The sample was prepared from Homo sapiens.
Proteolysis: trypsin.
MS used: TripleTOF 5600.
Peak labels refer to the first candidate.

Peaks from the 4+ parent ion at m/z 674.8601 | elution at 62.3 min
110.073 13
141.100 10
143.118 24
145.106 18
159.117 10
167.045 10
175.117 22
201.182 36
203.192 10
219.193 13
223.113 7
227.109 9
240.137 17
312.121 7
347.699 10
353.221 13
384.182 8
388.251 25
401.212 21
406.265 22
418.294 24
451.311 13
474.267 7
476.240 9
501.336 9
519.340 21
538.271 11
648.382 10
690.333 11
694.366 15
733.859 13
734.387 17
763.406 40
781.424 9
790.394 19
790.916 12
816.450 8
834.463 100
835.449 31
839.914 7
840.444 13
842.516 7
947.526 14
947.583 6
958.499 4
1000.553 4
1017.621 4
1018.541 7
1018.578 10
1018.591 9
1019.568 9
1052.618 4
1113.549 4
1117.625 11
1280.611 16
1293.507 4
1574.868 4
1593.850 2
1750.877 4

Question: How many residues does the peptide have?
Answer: Its length is 22 residues.

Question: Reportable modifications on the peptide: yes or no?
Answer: Yes, the peptide has an iTRAQ 8-plex tag on the N-terminus.

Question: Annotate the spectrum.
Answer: y1 +R = 175.117 | y3 +PE = 401.212 | y4 +H = 538.271 | y5 +R = 694.366 | y8^2 +AAD = 476.240 | y11 +AEE = 1280.611 | y12^2 +V = 690.333 | y13^2 +S = 733.859 | y14^2 +L = 790.394 | y15^2 +V = 839.914 | b1 +(itraq8)-T = 406.265 | b2 +I = 519.340 | b3 +E = 648.382 | b4 +D = 763.406 | b5 +A = 834.463 | b6 +I = 947.526 | b7 +A = 1018.578 | b8 +V = 1117.625 | y3-NH3 = 384.182 | y18-H2O^2 = 958.499 | b2-H2O = 501.336 | b5-H2O = 816.450 | b7-H2O = 1000.553 | imm(H) = 110.073

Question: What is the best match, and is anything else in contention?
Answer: (itraq8)-TIEDAIAVLSVAEEAADRHPER - 99%